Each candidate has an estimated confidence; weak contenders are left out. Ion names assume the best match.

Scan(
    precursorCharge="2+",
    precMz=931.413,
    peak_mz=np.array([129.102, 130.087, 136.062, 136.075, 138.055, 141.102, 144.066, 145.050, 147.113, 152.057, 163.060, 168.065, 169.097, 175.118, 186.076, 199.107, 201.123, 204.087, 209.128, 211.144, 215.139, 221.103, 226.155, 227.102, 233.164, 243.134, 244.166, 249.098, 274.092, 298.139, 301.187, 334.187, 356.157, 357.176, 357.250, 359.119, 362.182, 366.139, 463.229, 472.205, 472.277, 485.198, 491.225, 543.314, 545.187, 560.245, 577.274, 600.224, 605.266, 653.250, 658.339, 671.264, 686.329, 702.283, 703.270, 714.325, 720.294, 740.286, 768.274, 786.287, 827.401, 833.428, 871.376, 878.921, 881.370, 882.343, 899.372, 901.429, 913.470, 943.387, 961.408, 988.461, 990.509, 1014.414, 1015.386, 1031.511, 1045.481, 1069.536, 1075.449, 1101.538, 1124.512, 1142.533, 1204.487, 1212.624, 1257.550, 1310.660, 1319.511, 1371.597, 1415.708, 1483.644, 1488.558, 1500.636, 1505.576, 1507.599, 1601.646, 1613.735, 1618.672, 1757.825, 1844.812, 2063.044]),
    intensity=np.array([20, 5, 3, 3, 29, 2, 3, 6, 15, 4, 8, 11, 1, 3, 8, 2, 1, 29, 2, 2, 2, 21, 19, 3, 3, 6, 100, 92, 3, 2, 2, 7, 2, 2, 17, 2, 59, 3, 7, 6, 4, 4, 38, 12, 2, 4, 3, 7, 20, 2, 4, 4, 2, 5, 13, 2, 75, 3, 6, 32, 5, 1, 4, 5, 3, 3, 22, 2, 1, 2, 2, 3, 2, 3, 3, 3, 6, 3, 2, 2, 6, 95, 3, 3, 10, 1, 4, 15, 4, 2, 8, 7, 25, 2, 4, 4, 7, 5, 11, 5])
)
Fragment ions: 129.102 [y1-H2O] | 130.087 [y1-NH3] | 147.113 [y1] | 211.144 [int. IP] | 215.139 [int. LE-CO] | 221.103 [a2] | 226.155 [y2-H2O] | 243.134 [int. LE] | 244.166 [y2] | 249.098 [b2] | 334.187 [a3] | 356.157 [int. PGSN] | 357.176 [int. LEN] | 357.250 [y3] | 359.119 [int. END] | 362.182 [b3] | 463.229 [a4] | 472.205 [int. LEND] | 472.277 [y4] | 485.198 [int. PGSNE] | 491.225 [b4] | 543.314 [y5] | 577.274 [a5] | 600.224 [int. PGSNED] | 605.266 [b5] | 658.339 [y6] | 702.283 [b6-H2O] | 703.270 [b6-NH3] | 720.294 [b6] | 901.429 [y8] | 943.387 [b9-H2O] | 961.408 [b9] | 988.461 [y9] | 1045.481 [y10] | 1075.449 [b10] | 1124.512 [y11-H2O] | 1142.533 [y11] | 1204.487 [b11] | 1257.550 [y12] | 1319.511 [b12] | 1371.597 [y13] | 1488.558 [b14-NH3] | 1500.636 [y14] | 1505.576 [b14] | 1601.646 [b15-NH3] | 1613.735 [y15] | 1618.672 [b15]
Leading candidate: [Gln->pyro-Glu]-QHLENDPGSNEDADIPK
Reliability: high, 99%
Chemical formula: C77H116N22O32
Calculated monoisotopic mass: 1860.8126 Da
Share of listed intensity explained: 73%
Bonds covered: 15 of 16
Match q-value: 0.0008
Protein's organism: Mus musculus
Precursor neutral mass: 1860.811 Da
Stretches of unproven order: Q1-H2

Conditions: The sample under study is from Mus musculus. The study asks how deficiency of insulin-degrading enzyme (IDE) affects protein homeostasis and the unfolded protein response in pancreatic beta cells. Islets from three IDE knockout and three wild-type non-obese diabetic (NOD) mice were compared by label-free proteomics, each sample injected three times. Proteins were subjected to digestion with trypsin. Spectra from timsTOF. Fragment m/z values are singly charged equivalents where a charge could be assigned, and as recorded otherwise.